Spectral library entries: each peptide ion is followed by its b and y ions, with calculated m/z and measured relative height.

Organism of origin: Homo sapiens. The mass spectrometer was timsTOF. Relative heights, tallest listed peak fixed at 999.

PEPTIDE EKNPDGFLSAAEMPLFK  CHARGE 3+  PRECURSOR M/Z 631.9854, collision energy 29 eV
504.318	360	y4
635.359	475	y5
764.401	999	y6
835.438	459	y7
901.441	770	b8
906.475	385	y8
993.507	303	y9
1059.510	573	b10

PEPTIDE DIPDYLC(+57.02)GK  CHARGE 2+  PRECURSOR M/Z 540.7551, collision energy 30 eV
229.118	350	b2
364.165	241	y3
477.249	206	y4
640.312	491	y5
717.345	282	b6
755.339	861	y6
852.392	999	y7
965.476	170	y8

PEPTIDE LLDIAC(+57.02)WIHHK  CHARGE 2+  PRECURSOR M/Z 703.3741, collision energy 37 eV
284.172	436	y2
342.202	999	b3
421.231	563	y3
455.286	153	b4
526.324	263	b5
534.315	238	y4
686.354	282	b6
720.394	282	y5
872.433	207	b7
880.425	632	y6
951.462	944	y7
985.518	98	b8
1064.546	355	y8
1122.576	128	b9
1179.573	630	y9
1259.635	113	b10
1292.657	58	y10

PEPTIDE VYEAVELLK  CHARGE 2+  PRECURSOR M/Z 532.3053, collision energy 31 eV
260.197	155	y2
263.139	138	b2
373.281	181	y3
392.182	99	b3
463.219	152	b4
502.324	274	y4
562.287	140	b5
601.392	64	y5
672.429	397	y6
691.330	53	b6
801.472	999	y7
804.414	47	b7
964.535	137	y8

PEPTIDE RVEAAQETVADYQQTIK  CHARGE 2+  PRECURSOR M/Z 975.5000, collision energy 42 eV
780.425	999	y6
784.395	901	b7
885.442	901	b8
966.489	999	y8
1166.605	960	y10
1170.575	666	b11

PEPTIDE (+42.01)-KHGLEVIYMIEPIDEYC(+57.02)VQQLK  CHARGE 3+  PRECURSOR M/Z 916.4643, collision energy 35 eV
388.255	260	y3
491.771	519	b8++
516.314	539	y4
557.292	671	b9++
613.834	356	b10++
678.355	999	b11++
696.845	567	y11++
706.388	200	b6
726.881	440	b12++
761.366	172	y12++
775.413	216	y6
819.472	336	b7
840.937	428	b14++
938.476	268	y7
982.536	172	b8
1021.502	424	y16++
1067.519	248	y8
1113.576	360	b9
1116.539	296	b18++
1182.546	164	y9
1226.660	240	b10
1289.140	132	y21++
1295.630	148	y10
1301.140	384	b21++
1392.683	332	y11
1521.725	276	y12

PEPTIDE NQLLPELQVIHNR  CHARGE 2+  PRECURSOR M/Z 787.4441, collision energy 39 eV
243.109	515	b2
289.162	428	y2
356.193	367	b3
426.221	193	y3
469.277	999	b4
539.305	288	y4
638.373	212	y5
766.432	201	y6
808.456	299	b7
879.516	208	y7
936.515	151	b8
1008.559	166	y8
1035.583	220	b9
1105.611	310	y9
1218.695	257	y10
1331.779	204	y11

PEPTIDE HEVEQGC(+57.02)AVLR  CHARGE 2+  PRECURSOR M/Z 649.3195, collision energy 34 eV
267.109	639	b2
675.361	378	y6
680.300	810	b6
932.462	810	y8
1031.530	999	y9
1123.520	693	b10
1160.573	279	y10

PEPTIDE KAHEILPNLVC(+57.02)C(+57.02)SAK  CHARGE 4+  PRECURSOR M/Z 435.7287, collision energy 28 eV
218.150	306	y2
305.182	413	y3
337.198	813	b3
395.235	386	b7++
452.256	999	b8++
465.213	519	y4
466.241	373	b4
579.325	533	b5
625.243	653	y5
692.409	693	b6
724.312	673	y6
837.396	353	y7
903.505	373	b8

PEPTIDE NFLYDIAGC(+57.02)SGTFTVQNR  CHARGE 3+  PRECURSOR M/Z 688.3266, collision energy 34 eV
258.648	544	y4++
262.119	999	b2
289.162	262	y2
375.203	598	b3
382.706	292	y6++
417.220	435	y3
433.230	394	y7++
461.741	384	y8++
516.289	269	y4
538.266	336	b4
617.337	560	y5
653.293	459	b5
705.843	330	y13++
764.405	302	y6
766.377	228	b6
837.414	197	b7
865.453	204	y7
894.436	377	b8
901.431	241	y16++
922.474	235	y8
1009.506	411	y9
1054.466	177	b9
1169.537	119	y10
1198.520	139	b11
1226.558	217	y11
1297.595	235	y12
1299.567	105	b12
1547.683	133	b14